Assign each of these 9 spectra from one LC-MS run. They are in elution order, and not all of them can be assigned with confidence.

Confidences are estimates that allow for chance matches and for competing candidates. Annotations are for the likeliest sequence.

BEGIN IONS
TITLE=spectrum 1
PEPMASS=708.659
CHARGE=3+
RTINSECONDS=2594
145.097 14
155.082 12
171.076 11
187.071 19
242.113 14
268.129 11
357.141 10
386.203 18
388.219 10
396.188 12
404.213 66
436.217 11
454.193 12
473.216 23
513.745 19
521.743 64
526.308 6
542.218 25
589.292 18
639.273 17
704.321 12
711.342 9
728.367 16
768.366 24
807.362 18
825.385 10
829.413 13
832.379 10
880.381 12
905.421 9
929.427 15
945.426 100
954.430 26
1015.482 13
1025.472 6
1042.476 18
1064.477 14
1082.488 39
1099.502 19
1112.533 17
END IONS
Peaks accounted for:
388.219  y4
929.427  y10
1042.476  y11
521.743  y11 2+
1099.502  y12
905.421  y20 2+
187.071  b2
807.362  b10
954.430  b11
1025.472  b12
1082.488  b13
1064.477  b13-H2O
242.113  AGP[+15.9949] internal
268.129  GPP[+15.9949] internal
357.141  P[+15.9949]GAD internal
396.188  P[+15.9949]GPAG internal
436.217  PP[+15.9949]GPA internal
542.218  P[+15.9949]GADGQ internal
Putative peptide: GEAGPP[+15.9949]GPAGFAGP[+15.9949]P[+15.9949]GADGQP[+15.9949]GAK
P(correct): 35%
Competing matches: none close

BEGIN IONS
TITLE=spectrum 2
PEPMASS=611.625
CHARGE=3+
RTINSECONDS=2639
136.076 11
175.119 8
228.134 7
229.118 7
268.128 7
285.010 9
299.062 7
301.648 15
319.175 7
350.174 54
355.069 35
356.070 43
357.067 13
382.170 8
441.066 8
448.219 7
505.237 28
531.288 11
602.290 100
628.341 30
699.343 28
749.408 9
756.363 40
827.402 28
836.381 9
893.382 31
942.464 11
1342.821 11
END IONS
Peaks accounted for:
175.119  y1
319.175  y3
448.219  y4
505.237  y5
602.290  y6
301.648  y6 2+
699.343  y7
350.174  y7 2+
756.363  y8
827.402  y9
268.128  b3
893.382  b10
942.464  b11-CH4SO
Putative peptide: GPP[+15.9949]GPM[+15.9949]GPP[+15.9949]GLAGPPGESGR
P(correct): 25%
Competing matches: GPP[+15.9949]GPMGP[+15.9949]P[+15.9949]GLAGPPGESGR (prob. 15%); GPP[+15.9949]GP[+15.9949]MGPP[+15.9949]GLAGPPGESGR (prob. 15%); GP[+15.9949]P[+15.9949]GPMGPP[+15.9949]GLAGPPGESGR (prob. 5%)

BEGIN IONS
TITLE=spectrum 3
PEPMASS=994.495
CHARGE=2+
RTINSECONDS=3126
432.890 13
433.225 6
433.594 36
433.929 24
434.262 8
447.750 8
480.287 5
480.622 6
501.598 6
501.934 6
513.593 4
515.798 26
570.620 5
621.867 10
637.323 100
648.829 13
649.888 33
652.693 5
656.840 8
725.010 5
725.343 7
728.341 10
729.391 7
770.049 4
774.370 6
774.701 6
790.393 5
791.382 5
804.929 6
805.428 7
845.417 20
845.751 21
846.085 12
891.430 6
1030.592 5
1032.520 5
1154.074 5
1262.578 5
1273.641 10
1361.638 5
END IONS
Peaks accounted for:
790.393  y7
1032.520  y9
1262.578  y11
1361.638  y12
Putative peptide: KLEQQVDDLEGSLEQEK
P(correct): 85%
Competing matches: none close
Calculated mass: 1986.9746 Da | Intensity explained: 4% | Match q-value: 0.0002

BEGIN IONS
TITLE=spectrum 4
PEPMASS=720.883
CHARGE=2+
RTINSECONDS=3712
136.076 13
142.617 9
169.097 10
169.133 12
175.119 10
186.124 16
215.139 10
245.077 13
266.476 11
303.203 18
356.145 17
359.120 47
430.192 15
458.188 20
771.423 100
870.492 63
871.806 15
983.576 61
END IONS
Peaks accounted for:
303.203  y2
771.423  y6
870.492  y7
983.576  y8
245.077  b2
359.120  b3
458.188  b4
430.192  a4
356.145  PEE internal
Putative peptide: DENVIVPEEIK[+27.9949]K
P(correct): 75%
Competing matches: DENVIVPEEIKK[+27.9949] (prob. 10%)

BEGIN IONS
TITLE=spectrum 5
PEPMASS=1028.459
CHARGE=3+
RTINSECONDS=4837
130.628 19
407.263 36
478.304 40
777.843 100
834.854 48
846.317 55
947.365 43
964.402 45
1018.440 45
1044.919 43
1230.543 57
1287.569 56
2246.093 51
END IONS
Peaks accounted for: no assignments
Putative peptide: unassigned

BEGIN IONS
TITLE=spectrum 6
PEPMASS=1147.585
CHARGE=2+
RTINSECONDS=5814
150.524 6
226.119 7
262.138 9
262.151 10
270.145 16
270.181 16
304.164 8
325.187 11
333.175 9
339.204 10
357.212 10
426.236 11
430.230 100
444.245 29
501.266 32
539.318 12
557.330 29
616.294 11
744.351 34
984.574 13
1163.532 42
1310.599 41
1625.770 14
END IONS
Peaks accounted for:
262.138  y2
333.175  y3
430.230  y4
501.266  y5
616.294  y6
744.351  y8
1163.532  y12
1310.599  y13
444.245  b4
557.330  b5
984.574  b9
270.145  b3-H2O
426.236  b4-H2O
539.318  b5-H2O
270.181  LK[+27.9949] internal
339.204  SLK[+27.9949]-H2O internal
357.212  SLK[+27.9949] internal
Putative peptide: SSLK[+27.9949]LLSNLFANYAGADAPADK
P(correct): 35%
Competing matches: none close

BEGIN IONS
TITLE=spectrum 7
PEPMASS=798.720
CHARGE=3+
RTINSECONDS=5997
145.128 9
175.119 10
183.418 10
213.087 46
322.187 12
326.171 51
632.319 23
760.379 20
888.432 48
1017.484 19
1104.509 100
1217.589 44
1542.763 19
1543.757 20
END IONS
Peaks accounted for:
175.119  y1
322.187  y2
632.319  y4
760.379  y5
888.432  y6
1017.484  y7
1104.509  y8
1217.589  y9
1542.763  y12
213.087  PD internal
326.171  PDL internal
1543.757  y12 iso1
Putative peptide: C[+57.0215]GSTTFVVPDLISEQQYFFR
P(correct): 90%
Competing matches: none close
Calculated mass: 2393.1362 Da | Intensity explained: 96% | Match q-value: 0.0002

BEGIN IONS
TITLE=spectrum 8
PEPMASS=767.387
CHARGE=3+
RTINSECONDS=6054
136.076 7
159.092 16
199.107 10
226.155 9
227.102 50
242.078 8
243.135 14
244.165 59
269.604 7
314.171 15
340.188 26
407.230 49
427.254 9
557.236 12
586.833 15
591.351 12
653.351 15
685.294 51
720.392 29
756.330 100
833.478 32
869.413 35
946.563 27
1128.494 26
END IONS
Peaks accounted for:
244.165  y2
407.230  y3
591.351  y5
720.392  y6
833.478  y7
946.563  y8
586.833  y10 2+
557.236  b4
685.294  b5
756.330  b6
869.413  b7
1128.494  b10
226.155  y2-H2O
199.107  PE-CO internal
227.102  PE internal
243.135  EL internal
314.171  LEA internal
340.188  PEL internal
427.254  LLEA internal
653.351  PELLEA internal
136.076  immonium Y
159.092  immonium W
Putative peptide: [+57.0215]-SPWEQAIGSDPELLEALYPK
P(correct): 75%
Competing matches: none close

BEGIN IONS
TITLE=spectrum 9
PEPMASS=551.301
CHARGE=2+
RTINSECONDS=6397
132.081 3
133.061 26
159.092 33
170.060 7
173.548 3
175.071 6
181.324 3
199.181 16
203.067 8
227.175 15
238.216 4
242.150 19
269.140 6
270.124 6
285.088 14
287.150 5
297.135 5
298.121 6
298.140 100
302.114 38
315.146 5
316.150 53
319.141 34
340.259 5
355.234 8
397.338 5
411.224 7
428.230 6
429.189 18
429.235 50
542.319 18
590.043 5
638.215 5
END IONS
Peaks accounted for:
133.061  y1
319.141  y2
203.067  b2
316.150  b3
429.235  b4
542.319  b5
302.114  y2-NH3
429.189  y3-H2O
298.140  b3-H2O
411.224  b4-H2O
175.071  a2
199.181  LL-CO internal
227.175  LL internal
242.150  IQ internal
287.150  QW-CO internal
315.146  QW internal
340.259  LLI internal
355.234  IIQ internal
428.230  IQW internal
159.092  immonium W
Putative peptide: DSLLIIQWN
P(correct): 99%
Competing matches: none close
Calculated mass: 1100.5866 Da | Intensity explained: 87% | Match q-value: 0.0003

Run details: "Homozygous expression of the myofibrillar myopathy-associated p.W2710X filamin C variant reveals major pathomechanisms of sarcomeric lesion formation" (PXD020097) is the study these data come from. Species sampled: Mus musculus. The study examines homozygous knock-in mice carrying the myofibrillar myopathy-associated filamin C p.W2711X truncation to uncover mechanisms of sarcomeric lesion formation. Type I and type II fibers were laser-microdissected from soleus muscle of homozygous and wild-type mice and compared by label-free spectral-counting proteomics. The digesting enzyme was trypsin. Acquisition was done on Q Exactive.